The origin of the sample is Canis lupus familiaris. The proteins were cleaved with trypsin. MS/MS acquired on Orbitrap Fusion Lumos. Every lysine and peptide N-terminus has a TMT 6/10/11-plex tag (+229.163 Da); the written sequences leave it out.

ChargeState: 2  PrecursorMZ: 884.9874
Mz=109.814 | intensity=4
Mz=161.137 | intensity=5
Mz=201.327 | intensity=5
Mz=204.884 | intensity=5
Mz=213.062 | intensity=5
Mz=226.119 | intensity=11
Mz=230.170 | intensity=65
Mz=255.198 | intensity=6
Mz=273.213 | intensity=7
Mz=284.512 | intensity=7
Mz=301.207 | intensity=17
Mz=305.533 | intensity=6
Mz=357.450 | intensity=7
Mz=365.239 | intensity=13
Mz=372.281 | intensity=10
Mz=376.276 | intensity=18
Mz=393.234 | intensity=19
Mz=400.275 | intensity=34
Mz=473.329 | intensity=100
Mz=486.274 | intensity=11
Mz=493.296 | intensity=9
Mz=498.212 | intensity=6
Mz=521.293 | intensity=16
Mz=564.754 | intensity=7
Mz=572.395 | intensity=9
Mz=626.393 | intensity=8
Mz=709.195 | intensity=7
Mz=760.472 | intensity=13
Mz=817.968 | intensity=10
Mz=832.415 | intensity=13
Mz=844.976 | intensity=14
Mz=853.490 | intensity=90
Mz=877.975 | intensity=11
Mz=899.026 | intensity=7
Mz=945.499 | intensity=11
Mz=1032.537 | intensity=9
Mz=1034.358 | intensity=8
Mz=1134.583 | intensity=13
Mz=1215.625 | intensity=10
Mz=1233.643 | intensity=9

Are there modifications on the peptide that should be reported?
Yes. To report: oxidation on M3.

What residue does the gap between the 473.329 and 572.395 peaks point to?
The gap is 99.066, which matches valine (V), residue mass 99.068.

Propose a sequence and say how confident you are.
YQM[Oxidation]NNLSTVPK
Confidence in the match: 0.99
Alternatives: none close

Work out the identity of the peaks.
m/z 376.28: y1
m/z 473.33: y2
m/z 572.40: y3
m/z 760.47: y5
m/z 393.23: b1
m/z 521.29: b2
m/z 832.42: b5-CH4SO
m/z 945.50: b6-CH4SO
m/z 1032.54: b7-CH4SO
m/z 365.24: a1
m/z 493.30: a2
m/z 230.17: cleaved tag

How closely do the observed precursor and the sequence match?
m/z calculated: 884.9870. Resulting error: +0.4 ppm.

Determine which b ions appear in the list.
b1 and b2.

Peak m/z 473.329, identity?
m/z: 473.329 | Ion: y2 | Description: the last 2 residues (PK), charge 1+